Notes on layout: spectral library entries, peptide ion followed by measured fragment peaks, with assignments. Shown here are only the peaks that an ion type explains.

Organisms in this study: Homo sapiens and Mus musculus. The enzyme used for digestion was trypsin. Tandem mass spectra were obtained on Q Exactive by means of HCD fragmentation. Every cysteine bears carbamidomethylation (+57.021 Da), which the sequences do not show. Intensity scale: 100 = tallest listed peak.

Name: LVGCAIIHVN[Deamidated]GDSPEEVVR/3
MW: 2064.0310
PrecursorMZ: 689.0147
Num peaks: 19
110.071 11 imm. H
175.119 16 y1
185.165 100 a2
213.160 30 b2
289.096 21 internal GCA
300.119 28 internal DSP
402.180 13 internal GCAI
502.300 24 y4
669.818 18 y12 2+
726.362 7 y13 2+
728.389 6 y6
818.423 9 y15 2+
898.436 6 y16 2+
926.949 36 y17 2+
976.476 8 y18 2+
987.474 12 y9
1102.505 28 y10
1201.569 16 y11
1338.629 13 y12
Estimated probability: 90%